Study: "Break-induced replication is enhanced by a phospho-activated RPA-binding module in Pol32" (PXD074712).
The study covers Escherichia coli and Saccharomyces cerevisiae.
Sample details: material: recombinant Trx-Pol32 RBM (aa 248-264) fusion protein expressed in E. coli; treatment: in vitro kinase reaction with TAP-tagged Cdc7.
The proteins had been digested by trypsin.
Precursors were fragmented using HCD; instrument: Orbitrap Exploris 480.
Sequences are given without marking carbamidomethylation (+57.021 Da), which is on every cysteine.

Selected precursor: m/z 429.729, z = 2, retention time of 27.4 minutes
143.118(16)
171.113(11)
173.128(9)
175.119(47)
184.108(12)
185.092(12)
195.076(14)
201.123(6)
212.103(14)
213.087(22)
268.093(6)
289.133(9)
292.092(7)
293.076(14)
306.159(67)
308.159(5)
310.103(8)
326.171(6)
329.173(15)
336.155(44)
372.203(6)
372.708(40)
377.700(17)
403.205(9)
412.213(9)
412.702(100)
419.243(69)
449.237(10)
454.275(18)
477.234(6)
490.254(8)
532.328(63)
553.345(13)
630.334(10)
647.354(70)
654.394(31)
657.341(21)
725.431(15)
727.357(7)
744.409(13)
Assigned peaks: 175.119 (y1); 306.159 (y2); 419.243 (y3); 532.328 (y4); 647.354 (y5); 744.409 (y6); 372.708 (y6 2+); 212.103 (b2); 289.133 (y2-NH3); 630.334 (y5-NH3); 195.076 (b2-NH3); 310.103 (b3-NH3); 184.108 (a2); 185.092 (internal PD-CO); 213.087 (internal PD); 326.171 (internal PDI)
Rank 1: NPDILMR (very strong, 99%)
Modifications: none
Elemental formula: C36H63N11O11S
Share of listed intensity explained: 54%
Backbone bonds with an ion: 6 of 6
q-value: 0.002
From protein: cAMP-activated global transcriptional regulator CRP (crp, P0ACK0)
Position in protein: 110-116
Species: Escherichia coli
Order not fixed by the main ion series: none